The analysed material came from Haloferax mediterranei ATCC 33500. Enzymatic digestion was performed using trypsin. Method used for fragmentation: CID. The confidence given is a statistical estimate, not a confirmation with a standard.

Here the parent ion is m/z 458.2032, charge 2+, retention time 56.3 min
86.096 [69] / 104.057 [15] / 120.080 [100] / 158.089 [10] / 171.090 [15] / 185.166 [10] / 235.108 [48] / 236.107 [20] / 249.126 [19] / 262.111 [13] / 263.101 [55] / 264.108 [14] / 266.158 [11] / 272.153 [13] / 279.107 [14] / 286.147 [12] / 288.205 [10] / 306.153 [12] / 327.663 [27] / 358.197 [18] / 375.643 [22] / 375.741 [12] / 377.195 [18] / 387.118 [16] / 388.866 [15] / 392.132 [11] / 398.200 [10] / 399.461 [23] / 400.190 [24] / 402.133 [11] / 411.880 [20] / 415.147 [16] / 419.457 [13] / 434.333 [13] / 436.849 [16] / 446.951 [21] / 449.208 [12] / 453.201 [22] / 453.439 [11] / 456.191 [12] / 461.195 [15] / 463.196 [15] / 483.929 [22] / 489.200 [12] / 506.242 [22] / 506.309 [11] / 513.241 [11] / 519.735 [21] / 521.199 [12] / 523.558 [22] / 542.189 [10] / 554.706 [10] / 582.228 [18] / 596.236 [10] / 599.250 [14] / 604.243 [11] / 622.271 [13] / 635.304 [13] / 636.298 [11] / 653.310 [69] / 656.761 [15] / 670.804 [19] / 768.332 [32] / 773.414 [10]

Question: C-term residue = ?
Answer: Arginine, written R.

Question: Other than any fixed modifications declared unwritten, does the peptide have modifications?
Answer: No reportable modification.

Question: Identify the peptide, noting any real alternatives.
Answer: FDFEAMR
Certainty: 0.90

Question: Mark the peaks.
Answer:
120.080 immonium F
235.108 a2+
263.101 b2+
377.195 y3+
506.242 y4+
521.199 b4-H2O+
635.304 y5-H2O+
653.310 y5+
768.332 y6+

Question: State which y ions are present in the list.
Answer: y3, y4, y5 and y6.

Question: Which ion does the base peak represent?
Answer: At m/z 120.080: immonium F, corresponding to the immonium ion of phenylalanine.

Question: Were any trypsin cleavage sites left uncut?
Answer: None were missed.